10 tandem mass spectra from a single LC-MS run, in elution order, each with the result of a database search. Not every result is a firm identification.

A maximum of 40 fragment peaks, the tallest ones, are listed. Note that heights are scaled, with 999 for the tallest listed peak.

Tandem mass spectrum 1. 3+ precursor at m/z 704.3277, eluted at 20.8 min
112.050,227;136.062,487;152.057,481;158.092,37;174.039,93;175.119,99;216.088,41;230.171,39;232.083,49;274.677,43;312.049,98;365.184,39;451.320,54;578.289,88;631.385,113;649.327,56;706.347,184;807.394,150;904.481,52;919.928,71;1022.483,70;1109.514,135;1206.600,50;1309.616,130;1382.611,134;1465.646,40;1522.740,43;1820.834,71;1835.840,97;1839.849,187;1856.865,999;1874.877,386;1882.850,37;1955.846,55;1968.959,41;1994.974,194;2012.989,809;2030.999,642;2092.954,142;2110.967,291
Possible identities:
- [TMTpro]-SRT[Phospho]GSESSQTGASATSGR	0.60
- [TMTpro]-SRTGS[Phospho]ESSQTGASATSGR	0.30
- [TMTpro]-S[Phospho]RTGSESSQTGASATSGR	0.05
The doubt is over which residue is modified.
Organism: Mus musculus
Measured neutral mass: 2109.961 Da
Assigned peaks (best match): 158.092: y1-NH3, 175.119: y1, 274.677: b2++, 365.184: b3++, 578.289: y6, 631.385: b3-H3PO4, 649.327: y7, 706.347: y8, 807.394: y9, 904.481: b6-H3PO4, 1022.483: y11, 1109.514: y12, 1206.600: b9-H3PO4, 1382.611: y15, 1465.646: y16-H3PO4, 1522.740: b13-H3PO4, 2110.967: prec

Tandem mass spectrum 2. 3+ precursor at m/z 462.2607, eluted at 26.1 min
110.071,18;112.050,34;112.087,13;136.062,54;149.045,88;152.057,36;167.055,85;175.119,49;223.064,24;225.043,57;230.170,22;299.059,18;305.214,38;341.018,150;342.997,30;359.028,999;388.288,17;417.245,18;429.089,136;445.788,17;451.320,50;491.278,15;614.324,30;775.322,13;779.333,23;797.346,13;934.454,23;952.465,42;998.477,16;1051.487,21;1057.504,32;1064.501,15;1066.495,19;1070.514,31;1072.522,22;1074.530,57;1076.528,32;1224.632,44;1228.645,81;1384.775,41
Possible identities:
- [TMTpro]-ADRDGDK[TMTpro]	0.90
Calculated mass: 1383.7603 Da
Share of listed intensity explained: 7%
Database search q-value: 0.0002
Organism: Mus musculus
Measured neutral mass: 1383.760 Da
Order not shown by the fragments: A1-D2, R3-D6
Assigned peaks: 112.087: immonium R-NH3, 305.214: tag ion, 451.320: y1, 491.278: b2, 934.454: b6, 1384.775: prec

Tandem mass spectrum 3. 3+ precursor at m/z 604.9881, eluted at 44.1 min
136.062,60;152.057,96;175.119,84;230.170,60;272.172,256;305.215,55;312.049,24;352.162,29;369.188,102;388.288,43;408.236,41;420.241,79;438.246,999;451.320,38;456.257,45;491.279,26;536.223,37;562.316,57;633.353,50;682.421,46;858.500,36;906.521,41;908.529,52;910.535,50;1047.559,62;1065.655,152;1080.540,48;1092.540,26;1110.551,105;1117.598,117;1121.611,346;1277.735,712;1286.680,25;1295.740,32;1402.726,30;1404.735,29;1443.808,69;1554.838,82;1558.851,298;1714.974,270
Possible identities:
- [TMTpro]-DAAAK[TMTpro]PDPS[Phospho]PR	0.99
Calculated mass: 1811.9428 Da
Share of listed intensity explained: 54%
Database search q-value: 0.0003
Organism: Mus musculus
Measured neutral mass: 1811.942 Da
Order not shown by the fragments: P6-D7, P8-S9
Assigned peaks: 175.119: y1, 272.172: y2, 305.215: tag ion, 420.241: b1, 438.246: y4-H3PO4, 491.279: b2, 536.223: y4, 562.316: b3, 633.353: b4, 1065.655: b5, 1277.735: b7, 1295.740: y10-H3PO4, 1443.808: b9-H3PO4

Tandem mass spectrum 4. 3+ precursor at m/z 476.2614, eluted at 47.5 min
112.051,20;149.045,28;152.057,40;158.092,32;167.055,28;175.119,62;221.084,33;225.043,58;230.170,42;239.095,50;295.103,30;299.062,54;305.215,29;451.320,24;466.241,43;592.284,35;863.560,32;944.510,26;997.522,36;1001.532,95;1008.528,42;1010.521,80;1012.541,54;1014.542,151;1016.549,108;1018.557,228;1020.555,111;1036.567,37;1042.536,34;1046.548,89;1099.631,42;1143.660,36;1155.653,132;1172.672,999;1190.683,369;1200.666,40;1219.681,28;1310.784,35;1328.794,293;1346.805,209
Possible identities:
- [TMTpro]-K[TMTpro]GS[Phospho]FSGR	0.90
Calculated mass: 1425.7627 Da
Share of listed intensity explained: 7%
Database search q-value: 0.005
Organism: Mus musculus
Measured neutral mass: 1425.762 Da
Order not shown by the fragments: K1-S3, F4-G6
Assigned peaks: 158.092: y1-NH3, 175.119: y1, 305.215: tag ion, 466.241: y4, 592.284: y6-H3PO4, 863.560: b3-H3PO4, 944.510: b3-NH3

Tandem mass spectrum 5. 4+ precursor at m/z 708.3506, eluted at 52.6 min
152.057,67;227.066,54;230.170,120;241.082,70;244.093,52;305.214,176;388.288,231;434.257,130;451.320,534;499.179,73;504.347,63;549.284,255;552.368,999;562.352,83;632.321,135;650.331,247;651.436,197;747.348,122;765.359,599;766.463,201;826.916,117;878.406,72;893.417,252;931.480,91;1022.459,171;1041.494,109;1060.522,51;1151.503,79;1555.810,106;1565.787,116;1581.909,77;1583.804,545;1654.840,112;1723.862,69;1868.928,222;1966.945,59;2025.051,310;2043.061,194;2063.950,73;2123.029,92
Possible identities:
- [TMTpro]-EDTDQEEK[TMTpro]AS[Phospho]NEDVTK[TMTpro]	0.99
Calculated mass: 2829.3739 Da
Share of listed intensity explained: 75%
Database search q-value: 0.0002
Organism: Mus musculus
Measured neutral mass: 2829.373 Da
Order not shown by the fragments: S10-E12
Assigned peaks: 244.093: int DQ, 305.214: tag ion, 434.257: b1, 451.320: y1, 504.347: int K[TMTpro]A, 549.284: b2, 552.368: y2, 562.352: int EK[TMTpro], 632.321: b3-H2O, 650.331: b3, 651.436: y3, 747.348: b4-H2O, 765.359: b4, 766.463: y4, 893.417: b5, 1022.459: b6, 1041.494: b13-H3PO4++, 1151.503: b7, 1555.810: a8, 1565.787: b8-H2O, 1581.909: y9-H3PO4, 1583.804: b8, 1654.840: b9, 1723.862: b10-H3PO4, 1966.945: b12-H3PO4

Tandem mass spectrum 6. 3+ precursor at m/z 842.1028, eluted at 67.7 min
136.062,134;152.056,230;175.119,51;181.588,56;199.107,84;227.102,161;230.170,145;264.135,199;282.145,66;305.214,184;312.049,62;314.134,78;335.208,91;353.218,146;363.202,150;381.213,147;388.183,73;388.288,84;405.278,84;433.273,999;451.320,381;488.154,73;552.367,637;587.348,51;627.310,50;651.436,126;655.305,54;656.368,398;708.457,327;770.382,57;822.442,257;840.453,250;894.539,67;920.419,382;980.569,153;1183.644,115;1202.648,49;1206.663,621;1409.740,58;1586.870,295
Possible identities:
- [TMTpro]-QPGS[Phospho]PSPPSVPESGQGVTK[TMTpro]	0.98
Calculated mass: 2523.2867 Da
Share of listed intensity explained: 74%
Measured neutral mass: 2523.287 Da
Order not shown by the fragments: P2-G3, S4-S6, P7-V10, P11-E12, S13-Q15
Assigned peaks: 199.107: int PE-CO, 227.102: int PE, 264.135: int PSP-H2O, 282.145: int PSP, 305.214: tag ion, 314.134: int PES, 381.213: int PPSV, 405.278: a1, 433.273: b1, 451.320: y1, 552.367: y2, 587.348: b3, 651.436: y3, 656.368: b4-H3PO4, 708.457: y4, 840.453: b6-H3PO4, 920.419: b6-H2O, 980.569: y7, 1206.663: y9, 1586.870: y13

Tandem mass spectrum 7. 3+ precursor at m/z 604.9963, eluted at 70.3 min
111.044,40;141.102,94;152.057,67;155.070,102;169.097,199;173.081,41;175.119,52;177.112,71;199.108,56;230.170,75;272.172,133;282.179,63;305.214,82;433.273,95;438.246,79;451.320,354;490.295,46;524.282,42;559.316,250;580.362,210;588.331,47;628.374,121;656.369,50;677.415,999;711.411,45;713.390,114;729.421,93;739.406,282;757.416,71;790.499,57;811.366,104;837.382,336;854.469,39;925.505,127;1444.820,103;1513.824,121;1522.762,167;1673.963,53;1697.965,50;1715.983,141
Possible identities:
- [TMTpro]-QGS[Phospho]PTPALPEK[TMTpro]	0.98
Calculated mass: 1811.9680 Da
Share of listed intensity explained: 59%
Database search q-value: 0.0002
Organism: Mus musculus
Measured neutral mass: 1811.967 Da
Order not shown by the fragments: S3-A7
Assigned peaks: 141.102: int PA-CO, 169.097: int PA, 199.108: int PT, 282.179: int PAL, 305.214: tag ion, 433.273: b1, 451.320: y1, 490.295: b2, 559.316: b3-H3PO4, 580.362: y2, 656.369: b4-H3PO4, 677.415: y3, 757.416: b5-H3PO4, 790.499: y4, 837.382: b5-H2O, 854.469: b6-H3PO4, 925.505: b7-H3PO4

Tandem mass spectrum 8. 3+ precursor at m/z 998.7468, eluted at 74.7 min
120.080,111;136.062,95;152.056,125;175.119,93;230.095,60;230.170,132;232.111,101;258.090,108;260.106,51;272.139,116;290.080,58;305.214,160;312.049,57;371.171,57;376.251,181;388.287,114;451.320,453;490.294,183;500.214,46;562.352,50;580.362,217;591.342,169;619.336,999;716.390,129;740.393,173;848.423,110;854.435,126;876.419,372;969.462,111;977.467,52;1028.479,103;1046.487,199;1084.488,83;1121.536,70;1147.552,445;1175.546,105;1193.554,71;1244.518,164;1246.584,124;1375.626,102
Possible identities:
- [TMTpro]-ANEPC[Carbamidomethyl]TS[Phospho]FAEC[Carbamidomethyl]VC[Carbamidomethyl]DDNC[Carbamidomethyl]EK[TMTpro]	0.98
Calculated mass: 2993.2198 Da
Share of listed intensity explained: 72%
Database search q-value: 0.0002
Organism: Mus musculus
Measured neutral mass: 2993.219 Da
Order not shown by the fragments: S7-V12
Assigned peaks: 120.080: immonium F, 230.095: int PC[Carbamidomethyl]-CO, 232.111: int C[Carbamidomethyl]V-CO, 258.090: int PC[Carbamidomethyl], 260.106: int C[Carbamidomethyl]V, 290.080: int EC[Carbamidomethyl], 305.214: tag ion, 376.251: b1, 451.320: y1, 490.294: b2, 562.352: y2-H2O, 580.362: y2, 591.342: a3, 619.336: b3, 716.390: b4, 740.393: y3, 848.423: a5, 854.435: y4, 876.419: b5, 969.462: y5, 977.467: b6, 1046.487: b7-H3PO4, 1084.488: y6, 1193.554: b8-H3PO4, 1244.518: y7

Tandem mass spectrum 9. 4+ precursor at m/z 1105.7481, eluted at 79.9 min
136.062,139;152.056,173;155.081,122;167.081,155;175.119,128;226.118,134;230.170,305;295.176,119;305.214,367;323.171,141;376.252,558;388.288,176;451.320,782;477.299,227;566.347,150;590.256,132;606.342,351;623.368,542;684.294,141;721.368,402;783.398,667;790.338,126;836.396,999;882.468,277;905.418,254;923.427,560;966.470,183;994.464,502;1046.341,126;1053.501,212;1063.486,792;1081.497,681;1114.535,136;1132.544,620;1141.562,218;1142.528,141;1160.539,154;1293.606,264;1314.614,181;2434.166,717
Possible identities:
- [TMTpro]-ATEDDSASPPGATS[Phospho]DAEPGDEERPGLQVDC[Carbamidomethyl]VVC[Carbamidomethyl]GDK[TMTpro]	0.40
- [TMTpro]-ATEDDSASPPGAT[Phospho]SDAEPGDEERPGLQVDC[Carbamidomethyl]VVC[Carbamidomethyl]GDK[TMTpro]	0.30
- [TMTpro]-ATEDDSAS[Phospho]PPGATSDAEPGDEERPGLQVDC[Carbamidomethyl]VVC[Carbamidomethyl]GDK[TMTpro]	0.20
The doubt is over which residue is modified.
Organism: Mus musculus
Measured neutral mass: 4418.963 Da
Assigned peaks (best match): 155.081: int PG, 226.118: int PGA, 305.214: tag ion, 323.171: int PPGA, 376.252: b1, 451.320: y1, 477.299: b2, 566.347: y2, 606.342: b3, 623.368: y3, 684.294: int PGDEER, 721.368: b4, 783.398: y4, 836.396: b5, 882.468: y5, 905.418: b6-H2O, 923.427: b6, 966.470: a7, 994.464: b7, 1053.501: a8, 1063.486: b8-H2O, 1081.497: b8, 1141.562: y7, 1160.539: b9-H2O, 1314.614: b11-H2O, 2434.166: y19

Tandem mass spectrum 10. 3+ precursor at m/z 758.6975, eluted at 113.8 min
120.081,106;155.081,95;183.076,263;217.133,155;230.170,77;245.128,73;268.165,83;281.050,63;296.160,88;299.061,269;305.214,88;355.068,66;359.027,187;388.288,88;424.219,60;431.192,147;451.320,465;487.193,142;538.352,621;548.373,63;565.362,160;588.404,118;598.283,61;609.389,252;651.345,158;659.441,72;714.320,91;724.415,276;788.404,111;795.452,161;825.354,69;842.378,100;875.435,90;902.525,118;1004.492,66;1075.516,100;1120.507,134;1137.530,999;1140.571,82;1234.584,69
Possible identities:
- [Acetyl]-S[Phospho]AIQNLHSFDPFADASK[TMTpro]	0.99
Calculated mass: 2273.0690 Da
Share of listed intensity explained: 65%
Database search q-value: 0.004
Organism: Mus musculus
Measured neutral mass: 2273.071 Da
Order not shown by the fragments: S1-A2, I3-F12
Assigned peaks: 120.081: immonium F, 183.076: b2-H3PO4, 217.133: int PF-CO, 245.128: int PF, 281.050: b2, 296.160: b3-H3PO4, 305.214: tag ion, 424.219: b4-H3PO4, 431.192: int DPFA, 451.320: y1, 487.193: int HSFD, 538.352: y2, 609.389: y3, 724.415: y4, 788.404: b7-H3PO4, 795.452: y5, 875.435: b8-H3PO4, 1137.530: b10-H3PO4, 1234.584: b11-H3PO4

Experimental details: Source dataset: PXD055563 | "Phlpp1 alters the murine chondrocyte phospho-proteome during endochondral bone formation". Origin (species): Mus musculus. Conditions of this sample: material: chondrocytes; extract: phosphopeptide enriched (Fe-NTA); fraction: 06. Digestion of the proteins employed trypsin. The mass spectrometer used for acquisition was Orbitrap Fusion Lumos.